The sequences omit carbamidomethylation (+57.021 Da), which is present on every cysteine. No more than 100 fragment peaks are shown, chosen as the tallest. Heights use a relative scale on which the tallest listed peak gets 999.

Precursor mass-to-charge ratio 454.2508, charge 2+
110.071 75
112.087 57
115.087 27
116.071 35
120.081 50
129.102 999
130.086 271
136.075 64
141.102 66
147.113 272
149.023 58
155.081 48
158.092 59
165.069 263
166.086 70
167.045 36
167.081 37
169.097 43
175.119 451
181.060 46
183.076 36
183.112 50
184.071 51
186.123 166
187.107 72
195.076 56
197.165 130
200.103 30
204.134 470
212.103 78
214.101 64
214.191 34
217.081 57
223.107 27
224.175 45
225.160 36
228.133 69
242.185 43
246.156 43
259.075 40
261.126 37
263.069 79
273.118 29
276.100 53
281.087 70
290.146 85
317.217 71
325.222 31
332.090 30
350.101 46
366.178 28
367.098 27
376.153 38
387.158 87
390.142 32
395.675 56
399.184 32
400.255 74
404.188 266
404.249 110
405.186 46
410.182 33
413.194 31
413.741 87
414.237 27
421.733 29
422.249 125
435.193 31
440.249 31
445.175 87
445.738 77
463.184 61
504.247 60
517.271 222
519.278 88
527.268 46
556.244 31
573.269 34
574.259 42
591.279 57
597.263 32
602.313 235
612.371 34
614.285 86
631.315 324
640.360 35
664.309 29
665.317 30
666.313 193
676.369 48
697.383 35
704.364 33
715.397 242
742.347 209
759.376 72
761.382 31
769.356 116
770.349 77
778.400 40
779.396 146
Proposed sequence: KLM(ox)DSIGK, confident, 99%
Mods: oxidation on M3 | Chemical formula: C38H70N10O13S | Calculated monoisotopic mass: 906.4845 Da | Precursor error: +2.9 ppm | Share of listed intensity explained: 46% | Bonds covered: 7 of 7 | Order taken from the database: none
Annotated peaks: y(1) at 147.113 | y(2) at 204.134 | y(3) at 317.217 | y(4) at 404.249 | y(5) at 519.278 | y(6) at 666.313 | y(7) at 779.396 | b(2) at 242.185 | b(4) at 504.247 | b(5) at 591.279 | b(6) at 704.364 | b(7) at 761.382 | y(1)-H2O at 129.102 | y(1)-NH3 at 130.086 | y(2)-H2O at 186.123 | y(2)-NH3 at 187.107 | y(6)-CH4SO at 602.313 | y(7)-CH4SO at 715.397 | b(2)-H2O at 224.175 | b(2)-NH3 at 225.160 | b(3)-CH4SO at 325.222 | b(4)-CH4SO at 440.249 | b(5)-H2O at 573.269 | b(5)-NH3 at 574.259 | b(7)-CH4SO at 697.383 | a(2) at 214.191 | a(6) at 676.369 | p-CH4SO(2+) at 422.249 | p-NH3(2+) at 445.738 | int(M(ox)DS-H2O) at 332.090 | int(M(ox)DS) at 350.101 | int(LM(ox)D) at 376.153 | int(LM(ox)DS) at 463.184

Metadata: The protease used was trypsin. MS instrument: Q Exactive | fragmentation: HCD.